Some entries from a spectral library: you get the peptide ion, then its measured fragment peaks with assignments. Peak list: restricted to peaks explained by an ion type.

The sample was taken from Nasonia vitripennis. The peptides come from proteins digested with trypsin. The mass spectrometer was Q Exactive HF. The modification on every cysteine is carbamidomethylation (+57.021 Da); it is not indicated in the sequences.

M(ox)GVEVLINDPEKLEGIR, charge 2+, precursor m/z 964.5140
158.0920,5 = y1-NH3
175.1189,50 = y1
205.0640,14 = b2
229.1173,9 = int(VE)
240.1335,8 = b3-CH4SO
276.1364,12 = a3
304.1322,35 = b3
345.2260,17 = y3
369.1765,9 = b4-CH4SO
433.1751,38 = b4
468.2451,15 = b5-CH4SO
504.2447,5 = a5
532.2421,25 = b5
581.3303,10 = b6-CH4SO
587.3502,12 = y5
645.3276,18 = b6
698.8895,11 = y12^2
715.4468,10 = y6
748.4277,15 = y13^2
758.4169,10 = b7
812.9496,5 = y14^2
932.5109,88 = p-CH4SO^2
941.5422,100 = y8
955.9969,10 = p-NH3^2
1153.5824,9 = y10-NH3
1170.6127,63 = y10
1283.6935,56 = y11
1396.7784,56 = y12
1495.8516,16 = y13
ID confidence: 0.99

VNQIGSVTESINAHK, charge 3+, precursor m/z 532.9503
110.0714,11 = Imm-H
129.1017,5 = y1-H2O
130.0861,4 = y1-NH3
147.1126,17 = y1
173.1287,5 = int(VT-CO)
186.1234,11 = a2
197.0924,27 = b2-NH3
201.1225,4 = int(VT)
203.1023,8 = int(TE-CO)
214.1185,43 = b2
214.1544,24 = int(QI-CO)
231.0971,10 = int(TE)
242.1495,7 = int(QI)
243.1087,41 = int(NQ)
258.1459,8 = int(IGS)
266.1614,4 = y2-H2O
284.1719,23 = y2
325.1510,12 = b3-NH3
335.1872,4 = y6^2
342.1776,33 = b3
345.1765,10 = int(GSVT)
355.2083,12 = y3
356.1920,5 = int(NQI)
450.2316,23 = y8^2
469.2510,29 = y4
499.7645,9 = y9^2
543.2826,4 = y10^2
571.7923,33 = y11^2
581.3071,4 = b6-H2O
628.3348,10 = y12^2
669.3685,57 = y6
683.3609,21 = y13-H2O^2
683.8568,27 = y13-NH3^2
780.3942,10 = y7-H2O
798.4120,54 = y7
881.4424,9 = y8-H2O
899.4556,100 = y8
998.5190,14 = y9
1085.5573,12 = y10
1142.5770,46 = y11
1255.6704,10 = y12
ID confidence: 0.99

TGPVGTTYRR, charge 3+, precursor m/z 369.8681
112.0873,10 = Imm-R-NH3
127.0866,15 = int(GP-CO)
131.0812,31 = a2
136.0755,29 = Imm-Y
155.0810,16 = int(GP)
159.0763,29 = b2
169.1337,40 = int(PV-CO)
175.1189,34 = y1
197.1284,12 = int(PV)
317.1788,50 = y8^3
377.2034,78 = y6^2
426.7374,100 = y7^2
466.2580,3 = y8-H2O^2
466.7501,8 = y8-NH3^2
475.2640,87 = y8^2
503.7745,71 = y9^2
736.3698,9 = y6-NH3
753.3957,8 = y6
835.4367,6 = y7-NH3
ID confidence: 0.99

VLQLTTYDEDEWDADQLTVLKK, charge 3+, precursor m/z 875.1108
185.1646,100 = a2
197.1278,21 = int(LT-H2O)
213.1595,57 = b2
214.1547,24 = int(LQ-CO)
215.1389,13 = int(LT)
242.1495,59 = int(LQ)
242.1849,11 = int(LK)
275.2074,24 = y2
341.2180,82 = b3
380.1438,12 = int(TYD)
388.2920,31 = y3
487.3609,18 = y4
588.4061,24 = y5
701.4861,17 = y6
829.5516,24 = y7
845.4163,19 = y14^2
902.9324,23 = y15^2
903.4357,35 = y15^2 13C
984.4667,43 = y16^2
1015.6140,44 = y9
1034.9879,35 = y17^2
1035.4916,54 = y17^2 13C
1076.5095,12 = y18-H2O^2
1085.5118,70 = y18^2
1130.6411,62 = y10
1133.5468,16 = y19-NH3^2
1142.0546,35 = y19^2
1197.5762,38 = y20-NH3^2
1316.7188,57 = y11
1445.7599,24 = y12
1560.7841,21 = y13
1689.8290,14 = y14
1804.8643,20 = y15
ID confidence: 0.99